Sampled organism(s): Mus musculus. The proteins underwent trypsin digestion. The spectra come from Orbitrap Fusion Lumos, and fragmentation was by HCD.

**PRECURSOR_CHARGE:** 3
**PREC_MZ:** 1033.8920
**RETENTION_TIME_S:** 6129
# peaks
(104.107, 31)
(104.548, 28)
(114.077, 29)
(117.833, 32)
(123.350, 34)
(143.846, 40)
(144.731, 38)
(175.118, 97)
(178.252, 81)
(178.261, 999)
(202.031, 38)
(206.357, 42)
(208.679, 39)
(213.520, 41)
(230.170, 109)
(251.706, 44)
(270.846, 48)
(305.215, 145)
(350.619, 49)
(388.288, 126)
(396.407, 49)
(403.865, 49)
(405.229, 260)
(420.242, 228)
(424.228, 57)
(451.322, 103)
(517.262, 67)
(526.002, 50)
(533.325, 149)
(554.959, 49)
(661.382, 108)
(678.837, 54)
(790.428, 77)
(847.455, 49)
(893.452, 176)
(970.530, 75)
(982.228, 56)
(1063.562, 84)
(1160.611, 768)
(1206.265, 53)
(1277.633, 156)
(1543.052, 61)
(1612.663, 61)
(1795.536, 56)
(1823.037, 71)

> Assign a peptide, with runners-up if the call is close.
- (tmtpro)-DIQEGADMLMVK(tmtpro)PGLPYLDMVR (prob. 99%)

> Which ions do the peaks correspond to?
175.12 [y1]; 305.22 [cleaved tag]; 405.23 [y3]; 420.24 [b1]; 533.33 [b2]; 661.38 [b3]; 790.43 [b4]; 847.46 [b5]; 893.45 [y7]; 970.53 [b12++]; 1063.56 [y9]; 1160.61 [y10]; 1277.63 [b9]; 1823.04 [y13]